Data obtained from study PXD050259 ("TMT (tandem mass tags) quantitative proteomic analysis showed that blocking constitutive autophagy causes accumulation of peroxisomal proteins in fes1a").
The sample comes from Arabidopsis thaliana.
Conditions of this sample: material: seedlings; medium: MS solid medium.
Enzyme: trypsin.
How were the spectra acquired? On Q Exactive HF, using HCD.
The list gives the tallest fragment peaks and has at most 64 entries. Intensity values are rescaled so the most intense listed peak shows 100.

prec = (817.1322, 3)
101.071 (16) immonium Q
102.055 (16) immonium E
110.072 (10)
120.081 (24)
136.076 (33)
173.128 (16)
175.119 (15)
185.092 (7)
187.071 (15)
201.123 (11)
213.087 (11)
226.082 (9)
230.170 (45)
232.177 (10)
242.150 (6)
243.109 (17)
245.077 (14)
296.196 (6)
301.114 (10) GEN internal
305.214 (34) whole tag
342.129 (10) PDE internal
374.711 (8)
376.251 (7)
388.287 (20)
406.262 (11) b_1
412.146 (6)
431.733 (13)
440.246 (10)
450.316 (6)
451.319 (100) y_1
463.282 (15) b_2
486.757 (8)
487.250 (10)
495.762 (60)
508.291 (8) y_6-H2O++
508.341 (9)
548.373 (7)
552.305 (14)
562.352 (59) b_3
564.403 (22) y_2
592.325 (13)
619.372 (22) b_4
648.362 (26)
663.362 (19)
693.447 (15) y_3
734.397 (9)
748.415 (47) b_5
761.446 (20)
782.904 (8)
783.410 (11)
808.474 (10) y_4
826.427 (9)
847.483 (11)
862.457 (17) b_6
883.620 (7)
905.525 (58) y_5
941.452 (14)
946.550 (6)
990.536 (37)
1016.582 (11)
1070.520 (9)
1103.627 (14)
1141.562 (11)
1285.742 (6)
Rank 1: [TMTpro]-TGVGENQLISIQPDELK[TMTpro] (99%)
Molecular formula: C95[13C]14H183N23[15N]4O35
Theoretical neutral mass: 2448.3721 Da
Intensity explained: 41%
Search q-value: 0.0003
Source protein: Vesicle-associated protein 2-1 (PVA21, Q9LVU1)
Residues: 2-18
Species: Arabidopsis thaliana
Residues whose order the peaks leave open: Q7-Q12